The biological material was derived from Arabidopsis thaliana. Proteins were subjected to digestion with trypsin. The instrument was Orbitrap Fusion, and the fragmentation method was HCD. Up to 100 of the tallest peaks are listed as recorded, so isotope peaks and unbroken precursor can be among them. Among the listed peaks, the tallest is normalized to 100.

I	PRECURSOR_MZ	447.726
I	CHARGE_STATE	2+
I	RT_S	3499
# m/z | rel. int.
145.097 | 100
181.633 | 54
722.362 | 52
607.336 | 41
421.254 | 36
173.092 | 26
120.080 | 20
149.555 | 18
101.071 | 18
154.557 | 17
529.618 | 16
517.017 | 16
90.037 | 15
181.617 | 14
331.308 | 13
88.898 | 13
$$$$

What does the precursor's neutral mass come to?
The calculation (m/z − 1.00728) × 2 returns 893.437 Da.

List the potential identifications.
1. TADWFVR	0.90

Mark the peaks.
ion	m/z
imm F	120.080
a_2	145.097
b_2	173.092
y_3	421.254
y_4	607.336
y_5	722.362

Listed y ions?
y3, y4 and y5.